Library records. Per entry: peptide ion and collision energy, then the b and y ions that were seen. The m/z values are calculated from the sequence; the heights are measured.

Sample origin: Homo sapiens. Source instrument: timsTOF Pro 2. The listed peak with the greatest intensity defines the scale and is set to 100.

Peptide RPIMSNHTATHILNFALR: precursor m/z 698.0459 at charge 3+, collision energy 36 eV
359.2401 24 y3
418.7134 42 b7^2+
469.2373 35 b8^2+
492.2929 97 y8^2+
504.7558 57 b9^2+
506.3085 22 y4
542.8167 51 y9^2+
555.2797 66 b10^2+
578.3353 44 y10^2+
585.3177 31 b5
620.3515 21 y5
623.8091 83 b11^2+
628.8591 82 y11^2+
680.3511 37 b12^2+
697.3886 11 y12^2+
699.3607 22 b6
733.4355 100 y6
797.9261 45 y14^2+
836.4196 12 b7
846.5196 79 y7
937.4672 10 b8
959.5095 37 b17^2+
968.5147 34 y17^2+
983.5785 20 y8
1008.5043 19 b9
1084.6262 42 y9
1109.5520 9 b10
1155.6633 46 y10

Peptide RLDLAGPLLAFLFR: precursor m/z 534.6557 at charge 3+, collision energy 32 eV
285.1739 38 b5^2+
322.1874 25 y2
362.2110 60 b7^2+
385.2194 34 b3
418.7531 44 b8^2+
435.2714 63 y3
475.2951 32 b9^2+
488.8026 60 y8^2+
498.3035 65 b4
569.3406 79 b5
582.3398 92 y4
584.3478 58 b11^2+
626.3621 74 b6
653.3770 100 y5
723.4294 29 y13^2+
766.4610 90 y6
836.4988 55 b8
879.5451 22 y7
949.5829 28 b9
976.5978 24 y8
1020.6201 31 b10
1033.6193 31 y9

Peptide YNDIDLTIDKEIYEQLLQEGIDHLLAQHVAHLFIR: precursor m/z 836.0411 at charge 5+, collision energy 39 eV
278.1135 57 b2
393.1405 86 b3
428.2636 54 y7^2+
496.7931 52 y8^2+
506.2245 100 b4
548.3555 70 y4
596.2982 6 b10^2+
621.2515 54 b5
652.8829 77 y11^2+
660.8195 57 b11^2+
685.4144 39 y5
709.4250 75 y12^2+
717.3616 42 b12^2+
734.3356 37 b6
756.4515 34 y6
777.9544 47 y13^2+
835.4679 66 y14^2+
855.5200 87 y7
863.4146 42 b14^2+
920.5207 57 y16^2+
927.4438 93 b15^2+
985.0419 57 y17^2+
992.5789 53 y8
1040.5278 24 b17^2+
1049.0713 42 y18^2+
1104.5571 35 b18^2+
1105.6133 66 y19^2+
1120.6375 6 y9
1162.1553 30 y20^2+
1320.6318 29 b11

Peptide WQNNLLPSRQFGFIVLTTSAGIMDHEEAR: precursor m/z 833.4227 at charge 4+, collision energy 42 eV
315.1452 44 b2
529.2402 45 y9^2+
543.2310 45 b4
641.3002 83 y5
656.3151 29 b5
709.3224 84 y13^2+
756.3271 100 y6
866.4519 35 b7
887.3676 77 y7
900.9808 48 b15^2+
973.9857 44 y18^2+
1057.4731 35 y9
1109.5851 21 b9
1128.5103 15 y10
1137.6051 46 b20^2+
1215.5422 13 y11
1237.6437 6 b10
1417.6376 12 y13
1478.7423 53 b26^2+

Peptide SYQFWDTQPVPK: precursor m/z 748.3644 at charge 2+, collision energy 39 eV
244.1656 37 y2
251.1026 19 b2
379.1612 63 b3
440.2867 15 y4
526.2296 47 b4
568.3453 31 y5
669.3930 36 y6
712.3090 27 b5
784.4199 100 y7
827.3359 29 b6
928.3835 18 b7
970.4993 95 y8
1056.4421 10 b8
1117.5676 58 y9
1153.4949 7 b9
1245.6262 12 y10

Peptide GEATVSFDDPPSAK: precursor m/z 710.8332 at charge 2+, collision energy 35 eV
258.1085 62 b3
359.1561 68 b4
402.2347 65 y4
458.2245 56 b5
499.2875 58 y5
545.2566 36 b6
614.3144 14 y6
729.3414 82 y7
876.4098 54 y8
922.3788 22 b9
963.4418 100 y9
1062.5103 24 y10
1163.5579 44 y11
1234.5950 19 y12

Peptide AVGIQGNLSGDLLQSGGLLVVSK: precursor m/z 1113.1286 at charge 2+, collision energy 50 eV
234.1448 100 y2
333.2133 75 y3
341.2183 94 b4
432.2816 46 y4
469.2769 66 b5
526.2984 87 b6
545.3657 61 y5
640.3413 49 b7
658.4498 62 y6
753.4254 37 b8
772.4927 69 y8
840.4574 43 b9
859.5247 55 y9
987.5833 71 y10
1100.6674 37 y11
1125.5898 44 b12
1385.7998 51 y14
1472.8319 46 y15

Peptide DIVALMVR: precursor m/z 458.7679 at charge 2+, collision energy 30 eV
328.1867 56 b3
399.2238 29 b4
405.2278 39 y3
512.3079 26 b5
518.3119 63 y4
589.3490 52 y5
643.3484 43 b6
688.4174 100 y6
801.5015 42 y7

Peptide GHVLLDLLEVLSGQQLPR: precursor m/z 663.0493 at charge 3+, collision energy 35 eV
272.1717 33 y2
294.1561 28 b3
318.1792 10 b6^2+
374.7213 23 b7^2+
385.2558 9 y3
407.2401 10 b4
431.2633 36 b8^2+
449.7589 19 y8^2+
495.7846 58 b9^2+
513.3143 30 y4
545.3188 22 b10^2+
635.3511 40 b6
641.3729 17 y5
645.3768 18 b12^2+
698.3944 53 y6
748.4352 100 b7
785.4265 91 y7
861.5193 15 b8
898.5105 61 y8
990.5618 65 b9
997.5789 27 y9
1089.6302 23 b10
1126.6215 18 y10
1202.7144 11 b11

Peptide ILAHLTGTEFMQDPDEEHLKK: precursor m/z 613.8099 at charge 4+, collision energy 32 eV
388.2918 65 y3
392.2216 60 y6^2+
435.2714 42 b4
498.2614 100 y8^2+
525.3508 41 y4
542.2953 63 b10^2+
548.3555 49 b5
555.7749 77 y9^2+
619.8042 61 y10^2+
649.4032 60 b6
654.3933 45 y5
685.3245 51 y11^2+
706.4246 45 b7
729.3583 56 b13^2+
758.8586 49 y12^2+
783.4359 44 y6
807.4723 49 b8
823.3799 73 y13^2+
898.4629 27 y7
936.5149 51 b9
952.9384 41 y16^2+
995.5156 44 y8
1083.5834 77 b10
1110.5426 37 y9
1113.5284 30 y19^2+
1214.6238 67 b11
1238.6012 27 y10

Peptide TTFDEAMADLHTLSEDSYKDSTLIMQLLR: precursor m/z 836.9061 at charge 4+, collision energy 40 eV
288.2030 71 y2
350.1711 59 b3
387.2387 63 y6^2+
401.2871 70 y3
443.7808 6 y7^2+
465.1980 66 b4
529.3456 55 y4
594.2406 44 b5
616.7662 43 b11^2+
659.3816 64 y11^2+
660.3862 45 y5
665.2777 42 b6
773.4702 100 y6
784.4293 44 y13^2+
796.3182 41 b7
886.5543 39 y7
949.9800 57 y16^2+
982.3823 26 b9
987.6019 29 y8
1006.5221 61 y17^2+
1057.0459 41 y18^2+
1074.6340 61 y9
1125.5753 29 y19^2+
1182.1174 40 y20^2+
1189.6609 63 y10
1239.6309 46 y21^2+
1275.1494 34 y22^2+
1317.7559 26 y11
1480.8192 6 y12

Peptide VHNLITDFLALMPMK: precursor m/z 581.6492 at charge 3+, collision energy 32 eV
278.1533 70 y2
351.1775 100 b3
375.2061 51 y3
397.2138 49 b7^2+
402.2295 59 y7^2+
464.2616 51 b4
470.7480 69 b8^2+
506.2466 34 y4
577.3456 33 b5
619.3306 44 y5
678.3933 27 b6
690.3677 87 y6
793.4203 94 b7
803.4518 34 y7
940.4887 23 b8
950.5202 14 y8
1053.5728 32 b9
1065.5471 14 y9
1124.6099 39 b10

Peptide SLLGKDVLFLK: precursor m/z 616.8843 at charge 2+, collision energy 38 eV
260.1969 41 y2
407.2653 21 y3
499.3239 46 b5
520.3494 14 y4
614.3508 31 b6
619.4178 24 y5
713.4192 72 b7
734.4447 35 y6
826.5033 47 b8
862.5397 43 y7
919.5612 100 y8
973.5717 33 b9
1032.6451 43 y9
1086.6558 14 b10